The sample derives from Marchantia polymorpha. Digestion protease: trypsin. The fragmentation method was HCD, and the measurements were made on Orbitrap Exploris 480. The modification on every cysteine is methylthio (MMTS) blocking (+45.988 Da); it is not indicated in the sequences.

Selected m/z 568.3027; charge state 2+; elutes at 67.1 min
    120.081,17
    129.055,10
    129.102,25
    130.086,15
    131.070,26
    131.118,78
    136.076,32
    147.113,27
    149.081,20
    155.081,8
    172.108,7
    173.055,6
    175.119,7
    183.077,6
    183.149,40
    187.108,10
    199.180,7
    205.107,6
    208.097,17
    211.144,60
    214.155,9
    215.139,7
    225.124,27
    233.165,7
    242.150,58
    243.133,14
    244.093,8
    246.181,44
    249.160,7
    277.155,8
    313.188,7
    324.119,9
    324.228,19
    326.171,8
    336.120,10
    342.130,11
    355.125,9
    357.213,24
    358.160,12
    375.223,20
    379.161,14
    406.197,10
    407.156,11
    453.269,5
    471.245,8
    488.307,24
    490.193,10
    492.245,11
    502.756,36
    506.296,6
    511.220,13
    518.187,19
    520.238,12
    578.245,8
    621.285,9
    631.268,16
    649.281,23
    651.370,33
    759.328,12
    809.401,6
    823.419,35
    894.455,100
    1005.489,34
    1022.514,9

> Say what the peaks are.
  147.113 y1+
  246.181 y2+
  375.223 y3+
  488.307 y4+
  651.370 y5+
  823.419 y7+
  894.455 y8+
  1022.514 y9+
  242.150 b2+
  313.188 b3+
  129.102 y1-H2O+
  130.086 y1-NH3+
  357.213 y3-H2O+
  1005.489 y9-NH3+
  502.756 y9-H2O++
  225.124 b2-NH3+
  631.268 b6-NH3+
  214.155 a2+
  173.055 GD internal
  215.139 LE-CO internal
  243.133 LE internal
  244.093 AGD internal
  249.160 YL-CO internal
  277.155 YL internal
  336.120 GDY internal
  406.197 YLE internal
  407.156 AGDY internal
  136.076 imm Y

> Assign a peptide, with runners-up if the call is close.
IQAGDYLEVK
P(correct): 99%
Could also be: -